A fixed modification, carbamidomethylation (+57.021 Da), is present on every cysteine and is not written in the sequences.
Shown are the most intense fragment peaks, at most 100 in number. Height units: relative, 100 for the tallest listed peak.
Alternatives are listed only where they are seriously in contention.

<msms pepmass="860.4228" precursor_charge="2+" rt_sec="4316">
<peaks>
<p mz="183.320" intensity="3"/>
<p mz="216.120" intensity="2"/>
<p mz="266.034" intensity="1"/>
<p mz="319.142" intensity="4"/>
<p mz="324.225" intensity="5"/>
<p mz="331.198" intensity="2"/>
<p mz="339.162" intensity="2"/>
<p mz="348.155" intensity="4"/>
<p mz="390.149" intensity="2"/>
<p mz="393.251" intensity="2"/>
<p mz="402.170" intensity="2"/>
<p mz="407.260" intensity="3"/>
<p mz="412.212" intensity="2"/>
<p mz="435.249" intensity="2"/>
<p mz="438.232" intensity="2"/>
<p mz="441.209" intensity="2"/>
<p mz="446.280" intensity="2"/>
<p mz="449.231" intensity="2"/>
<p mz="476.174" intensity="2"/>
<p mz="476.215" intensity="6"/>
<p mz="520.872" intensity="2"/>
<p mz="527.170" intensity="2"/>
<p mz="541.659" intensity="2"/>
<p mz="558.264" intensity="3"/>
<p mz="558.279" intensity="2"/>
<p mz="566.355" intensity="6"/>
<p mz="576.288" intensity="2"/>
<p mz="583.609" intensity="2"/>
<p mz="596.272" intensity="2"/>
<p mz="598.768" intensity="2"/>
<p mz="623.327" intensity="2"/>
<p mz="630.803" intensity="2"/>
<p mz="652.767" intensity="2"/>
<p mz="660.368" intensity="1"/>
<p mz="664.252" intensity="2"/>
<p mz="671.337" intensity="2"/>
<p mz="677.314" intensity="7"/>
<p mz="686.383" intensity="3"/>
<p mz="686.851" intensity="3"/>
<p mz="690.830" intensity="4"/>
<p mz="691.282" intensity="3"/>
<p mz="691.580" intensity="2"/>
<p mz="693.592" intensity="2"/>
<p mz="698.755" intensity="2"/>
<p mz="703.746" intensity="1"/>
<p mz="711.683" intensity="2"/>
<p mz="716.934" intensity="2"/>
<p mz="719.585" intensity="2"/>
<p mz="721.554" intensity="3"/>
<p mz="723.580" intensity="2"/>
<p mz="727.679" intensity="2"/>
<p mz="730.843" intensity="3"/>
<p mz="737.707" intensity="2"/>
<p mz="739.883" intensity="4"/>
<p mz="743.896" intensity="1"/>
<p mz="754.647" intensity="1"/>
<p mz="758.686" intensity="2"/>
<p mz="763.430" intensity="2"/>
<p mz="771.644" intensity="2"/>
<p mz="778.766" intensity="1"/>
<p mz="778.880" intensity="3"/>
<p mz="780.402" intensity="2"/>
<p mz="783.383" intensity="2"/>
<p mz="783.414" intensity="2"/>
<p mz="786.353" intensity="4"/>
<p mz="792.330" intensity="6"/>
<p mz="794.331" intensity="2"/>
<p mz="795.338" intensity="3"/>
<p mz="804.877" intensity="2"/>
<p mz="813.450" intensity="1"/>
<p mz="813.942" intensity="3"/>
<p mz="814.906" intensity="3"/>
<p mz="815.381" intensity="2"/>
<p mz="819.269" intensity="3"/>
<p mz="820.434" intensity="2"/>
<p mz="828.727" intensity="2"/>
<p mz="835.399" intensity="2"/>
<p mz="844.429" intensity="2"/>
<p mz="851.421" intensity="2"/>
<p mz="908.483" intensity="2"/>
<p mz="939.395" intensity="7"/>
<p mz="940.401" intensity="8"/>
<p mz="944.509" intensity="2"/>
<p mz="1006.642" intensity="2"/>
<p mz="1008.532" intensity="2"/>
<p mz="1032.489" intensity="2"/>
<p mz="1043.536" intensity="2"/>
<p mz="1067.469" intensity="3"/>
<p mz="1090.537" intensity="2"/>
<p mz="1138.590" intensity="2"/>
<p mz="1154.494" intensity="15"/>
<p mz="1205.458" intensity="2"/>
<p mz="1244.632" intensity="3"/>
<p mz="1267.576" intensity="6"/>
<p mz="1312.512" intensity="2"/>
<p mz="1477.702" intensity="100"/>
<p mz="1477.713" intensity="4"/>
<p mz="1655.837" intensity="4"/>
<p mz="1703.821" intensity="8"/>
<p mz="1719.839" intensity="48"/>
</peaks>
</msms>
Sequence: LEPLLSQFTEEEER
P(correct): 90%
PTMs: none; Mass error: -3.0 ppm; Backbone bonds with an ion: 8 of 13; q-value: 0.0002; Species: Bos taurus; Observed mass: 1718.831 Da; Residues the ladder does not order: L1-E2, E10-R14
Annotated peaks:
* 566.355 = b5
* 690.830 = y11++
* 691.282 = y5
* 730.843 = y12-NH3++
* 763.430 = b7-H2O
* 792.330 = y6
* 851.421 = p-H2O++
* 939.395 = y7
* 940.401 = y7 13C
* 1067.469 = y8
* 1154.494 = y9
* 1267.576 = y10
* 1477.713 = y12
* 1719.839 = p

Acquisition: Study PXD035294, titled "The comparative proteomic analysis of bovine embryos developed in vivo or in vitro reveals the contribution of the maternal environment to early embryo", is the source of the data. Material from Bos taurus was analysed. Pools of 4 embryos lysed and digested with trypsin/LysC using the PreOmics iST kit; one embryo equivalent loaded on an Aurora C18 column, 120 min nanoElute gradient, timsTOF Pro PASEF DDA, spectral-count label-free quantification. Enzyme: trypsin. Which instrument? timsTOF.